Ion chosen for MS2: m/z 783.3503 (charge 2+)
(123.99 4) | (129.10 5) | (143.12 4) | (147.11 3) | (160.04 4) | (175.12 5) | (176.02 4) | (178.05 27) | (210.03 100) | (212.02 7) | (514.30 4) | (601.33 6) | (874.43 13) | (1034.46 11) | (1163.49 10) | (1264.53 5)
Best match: GIMTEC(cam)GTDSPIER
Reliability: firm, 99%
Next best: -
Modified residues: carbamidomethylation on C6 | Backbone bonds with an ion: 7 of 13 | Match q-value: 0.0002 | Precursor neutral mass: 1564.686 Da | Order not shown by the fragments: G1-M3, G7-D9, P11-E13
Labelled peaks:
(123.99 4) = n/a | (129.10 5) = n/a | (143.12 4) = a2 | (147.11 3) = n/a | (160.04 4) = n/a | (175.12 5) = y1 | (176.02 4) = n/a | (178.05 27) = n/a | (210.03 100) = n/a | (212.02 7) = n/a | (514.30 4) = y4 | (601.33 6) = y5 | (874.43 13) = y8 | (1034.46 11) = y9 | (1163.49 10) = y10 | (1264.53 5) = y11

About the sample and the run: Species sampled: Arabidopsis thaliana. Sample conditions: strain: Col-0; material: flower buds. The enzyme used for digestion was trypsin. These spectra were measured on Q Exactive.